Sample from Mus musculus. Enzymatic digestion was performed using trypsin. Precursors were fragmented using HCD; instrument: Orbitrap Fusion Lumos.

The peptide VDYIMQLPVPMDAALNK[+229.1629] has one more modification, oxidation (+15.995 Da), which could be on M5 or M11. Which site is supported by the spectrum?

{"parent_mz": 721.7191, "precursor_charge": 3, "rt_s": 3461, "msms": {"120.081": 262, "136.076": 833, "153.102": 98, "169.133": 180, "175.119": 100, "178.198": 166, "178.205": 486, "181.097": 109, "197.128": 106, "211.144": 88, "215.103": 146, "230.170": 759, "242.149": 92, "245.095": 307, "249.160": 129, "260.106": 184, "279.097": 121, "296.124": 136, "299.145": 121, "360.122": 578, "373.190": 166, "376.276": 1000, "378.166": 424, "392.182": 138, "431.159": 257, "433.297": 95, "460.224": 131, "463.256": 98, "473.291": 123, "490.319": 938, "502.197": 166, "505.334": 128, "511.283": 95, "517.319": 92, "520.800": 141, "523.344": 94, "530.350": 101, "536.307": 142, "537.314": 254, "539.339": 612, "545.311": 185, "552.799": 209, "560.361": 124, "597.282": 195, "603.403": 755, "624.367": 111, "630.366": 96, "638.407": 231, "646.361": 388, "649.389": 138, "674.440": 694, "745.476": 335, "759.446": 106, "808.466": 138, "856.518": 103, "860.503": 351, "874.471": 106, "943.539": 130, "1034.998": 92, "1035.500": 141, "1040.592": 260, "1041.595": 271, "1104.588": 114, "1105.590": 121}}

Result: site M11, VDYIMQLPVPM[+15.9949]DAALNK[+229.1629]. Localization to M11 is in line with y8++ at 552.799 and y8 at 1104.588; localization to M5 is not.

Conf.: probable
Marked peaks: imm Y 136.076, b2 215.103, whole tag 230.170, int(PM[+15.9949]D) 360.122, int(IMQ) 373.190, y1 376.276, b3 378.166, int(DYI) 392.182, int(PM[+15.9949]DA) 431.159, y2-NH3 473.291, y2 490.319, int(PM[+15.9949]DAA) 502.197, y8-CH4SO++ 520.800, y8++ 552.799, y3 603.403, y4 674.440, y5 745.476, y6 860.503, y7-CH4SO 943.539, y8-CH4SO 1040.592, y8-CH4SO iso1 1041.595, y8 1104.588, y8 iso1 1105.590